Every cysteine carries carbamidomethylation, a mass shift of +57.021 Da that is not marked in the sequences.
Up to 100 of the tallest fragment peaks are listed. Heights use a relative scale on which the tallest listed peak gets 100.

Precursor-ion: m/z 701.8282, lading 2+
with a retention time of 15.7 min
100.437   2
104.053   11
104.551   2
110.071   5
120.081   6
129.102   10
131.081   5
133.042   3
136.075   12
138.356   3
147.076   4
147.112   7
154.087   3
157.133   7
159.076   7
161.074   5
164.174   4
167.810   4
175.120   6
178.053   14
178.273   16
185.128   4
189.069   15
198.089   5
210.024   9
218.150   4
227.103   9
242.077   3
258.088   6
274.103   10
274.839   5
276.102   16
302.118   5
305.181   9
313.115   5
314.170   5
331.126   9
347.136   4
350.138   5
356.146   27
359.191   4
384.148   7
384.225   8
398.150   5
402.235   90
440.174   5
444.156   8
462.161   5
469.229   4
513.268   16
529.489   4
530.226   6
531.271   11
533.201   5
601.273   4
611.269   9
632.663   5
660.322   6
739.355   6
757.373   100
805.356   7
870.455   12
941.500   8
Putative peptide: MGSADALPEEPSAK
Confidence in the match: confident
Competing matches: n/a
Modified residues: none
Elemental formula: C58H95N15O23S
Calculated monoisotopic mass: 1401.6446 Da
Error: -2.0 ppm
Matched intensity: 72%
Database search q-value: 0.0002
Protein match: Ubiquitin carboxyl-terminal hydrolase 14 (USP14, P54578)
Location: 72-85
Taxon: Homo sapiens
Observed mass: 1401.642 Da
Termini: one end was not made by the enzyme
Order not fixed by the main ion series: M1-G2
Peaks accounted for: 757.373 [y7] | 402.235 [y4] | 356.146 [int. PEE] | 513.268 [y5-H2O] | 276.102 [b3] | 189.069 [b2] | 870.455 [y8] | 104.053 [imm(M)] | 531.271 [y5] | 129.102 [y1-H2O] | 274.103 [int. SAD] | 227.103 [int. PE] | 611.269 [int. PEEPSA] | 331.126 [int. GSAD] | 305.181 [y3] | 444.156 [b5-H2O] | 384.225 [y4-H2O] | 941.500 [y9] | 157.133 [int. AL-CO] | 147.112 [y1] | 159.076 [int. SA] | 258.088 [b3-H2O] | 660.322 [y6] | 739.355 [y7-H2O] | 462.161 [b5] | 131.081 [int. SA-CO] | 533.201 [b6] | 161.074 [a2] | 218.150 [y2] | 469.229 [int. LPEE] | 347.136 [b4] | 185.128 [int. AL]

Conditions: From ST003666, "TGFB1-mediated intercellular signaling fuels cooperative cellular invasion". Sample species: Homo sapiens. Experimental condition: material: conditioned medium; strain: follower subpopulation. Peptides were produced with trypsin as the protease. The mass spectrometer used was Thermo Orbitrap Fusion Lumos Tribrid, with HCD as the fragmentation method.